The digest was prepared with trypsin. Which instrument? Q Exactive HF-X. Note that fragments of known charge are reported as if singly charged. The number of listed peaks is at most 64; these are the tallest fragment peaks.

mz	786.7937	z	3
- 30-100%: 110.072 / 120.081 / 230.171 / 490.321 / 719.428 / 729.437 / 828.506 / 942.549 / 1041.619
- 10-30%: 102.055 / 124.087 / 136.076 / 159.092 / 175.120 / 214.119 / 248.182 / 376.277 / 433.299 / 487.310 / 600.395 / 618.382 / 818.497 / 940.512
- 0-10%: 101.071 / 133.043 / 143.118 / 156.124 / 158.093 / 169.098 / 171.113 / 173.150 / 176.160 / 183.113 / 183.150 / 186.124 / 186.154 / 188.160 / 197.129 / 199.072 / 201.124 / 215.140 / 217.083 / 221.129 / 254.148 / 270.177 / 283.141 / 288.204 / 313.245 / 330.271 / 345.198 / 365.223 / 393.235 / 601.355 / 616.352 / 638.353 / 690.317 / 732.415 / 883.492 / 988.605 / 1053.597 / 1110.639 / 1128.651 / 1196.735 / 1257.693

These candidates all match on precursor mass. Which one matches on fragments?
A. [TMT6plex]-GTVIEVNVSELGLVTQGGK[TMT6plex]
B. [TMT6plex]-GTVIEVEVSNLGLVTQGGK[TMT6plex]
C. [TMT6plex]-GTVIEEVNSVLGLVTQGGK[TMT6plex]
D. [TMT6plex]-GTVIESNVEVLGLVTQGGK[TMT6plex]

Candidate A, [TMT6plex]-GTVIEVNVSELGLVTQGGK[TMT6plex]. The counts of b and y ions that match are 15 for A, 12 for B, 11 for C and 11 for D.

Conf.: 0.99
Fragment assignments:
230.171,whole tag
729.437,b5
490.321,y3
828.506,b6
942.549,b7
719.428,y5
1041.619,b8
376.277,y1
600.395,b4
487.310,b3
214.119,int. VN
433.299,y2
618.382,y4
818.497,y6
102.055,immonium E
1110.639,b9-H2O
101.071,immonium Q
601.355,y4-NH3
1257.693,b10
988.605,y8
217.083,int. SE
201.124,int. TV
1128.651,b9
171.113,int. LG
143.118,int. LG-CO
186.124,int. VN-CO
199.072,int. SE-H2O
183.113,int. TV-H2O